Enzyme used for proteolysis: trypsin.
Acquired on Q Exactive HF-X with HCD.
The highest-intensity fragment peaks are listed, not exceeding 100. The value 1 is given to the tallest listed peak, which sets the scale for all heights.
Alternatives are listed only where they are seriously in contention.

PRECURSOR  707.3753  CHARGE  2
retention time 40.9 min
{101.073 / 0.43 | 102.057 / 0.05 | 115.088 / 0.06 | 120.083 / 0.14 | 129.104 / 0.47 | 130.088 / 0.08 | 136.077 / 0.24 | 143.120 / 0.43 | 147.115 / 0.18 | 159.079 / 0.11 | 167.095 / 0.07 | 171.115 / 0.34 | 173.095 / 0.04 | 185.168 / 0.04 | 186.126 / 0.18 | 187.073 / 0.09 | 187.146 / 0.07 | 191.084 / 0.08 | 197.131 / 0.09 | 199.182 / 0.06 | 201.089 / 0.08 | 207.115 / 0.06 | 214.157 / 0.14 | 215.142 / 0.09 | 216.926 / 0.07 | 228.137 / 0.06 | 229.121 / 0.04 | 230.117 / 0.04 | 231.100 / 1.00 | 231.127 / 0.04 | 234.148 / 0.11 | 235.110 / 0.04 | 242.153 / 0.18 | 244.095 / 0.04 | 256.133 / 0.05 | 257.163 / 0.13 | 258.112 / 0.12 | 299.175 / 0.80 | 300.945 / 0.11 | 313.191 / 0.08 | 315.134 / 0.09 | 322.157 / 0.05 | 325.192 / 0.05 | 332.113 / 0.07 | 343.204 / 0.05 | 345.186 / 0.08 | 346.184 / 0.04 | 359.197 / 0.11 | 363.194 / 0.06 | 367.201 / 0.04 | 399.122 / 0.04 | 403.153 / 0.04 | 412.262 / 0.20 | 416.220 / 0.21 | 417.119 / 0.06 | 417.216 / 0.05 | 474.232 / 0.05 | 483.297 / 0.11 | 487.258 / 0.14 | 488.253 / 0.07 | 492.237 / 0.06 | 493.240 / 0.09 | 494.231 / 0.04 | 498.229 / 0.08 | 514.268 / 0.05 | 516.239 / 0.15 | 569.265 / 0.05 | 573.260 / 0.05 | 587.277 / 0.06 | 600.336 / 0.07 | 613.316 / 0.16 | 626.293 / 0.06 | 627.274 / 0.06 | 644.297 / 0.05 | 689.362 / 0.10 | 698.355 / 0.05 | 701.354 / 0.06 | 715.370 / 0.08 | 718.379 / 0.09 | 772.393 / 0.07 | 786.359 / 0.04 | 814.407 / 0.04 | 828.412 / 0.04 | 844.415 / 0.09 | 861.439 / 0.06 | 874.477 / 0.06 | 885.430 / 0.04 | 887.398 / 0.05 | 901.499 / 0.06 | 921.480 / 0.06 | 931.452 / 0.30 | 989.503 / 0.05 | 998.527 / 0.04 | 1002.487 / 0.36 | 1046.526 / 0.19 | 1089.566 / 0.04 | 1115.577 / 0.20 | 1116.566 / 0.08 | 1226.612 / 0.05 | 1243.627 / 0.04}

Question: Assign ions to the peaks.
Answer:
| m/z | ion |
|---|---|
| 231.100 | y2 |
| 359.197 | y3 |
| 416.220 | y4 |
| 487.258 | y5 |
| 600.336 | y6 |
| 715.370 | y7 |
| 844.415 | y8 |
| 931.452 | y9 |
| 1002.487 | y10 |
| 1115.577 | y11 |
| 1243.627 | y12 |
| 171.115 | b2 |
| 299.175 | b3 |
| 412.262 | b4 |
| 483.297 | b5 |
| 814.407 | b8 |
| 998.527 | b10 |
| 493.240 | y10-NH3^2+ |
| 1226.612 | y12-NH3 |
| 613.316 | y12-H2O^2+ |
| 143.120 | a2 |
| 159.079 | internal-AS |
| 186.126 | internal-GK |
| 214.157 | internal-QL-CO |
| 228.137 | internal-VQ |
| 229.121 | internal-DL |
| 242.153 | internal-QL |
| 257.163 | internal-AGK |
| 313.191 | internal-QLA |
| 332.113 | internal-SED |
| 403.153 | internal-ASED |
| 101.073 | Imm-Q |
| 102.057 | Imm-E |

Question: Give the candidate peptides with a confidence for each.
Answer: AVQLASEDLAGKPD
Confidence: 0.99

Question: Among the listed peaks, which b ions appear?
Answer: b2, b3, b4, b5, b8 and b10.

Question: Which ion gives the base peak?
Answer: Ion: y2. m/z: 231.100. Corresponds to the last 2 residues (PD), charge 1+.

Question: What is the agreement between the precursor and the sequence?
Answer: By calculation the m/z is 707.3646, which means an error of +15.1 ppm.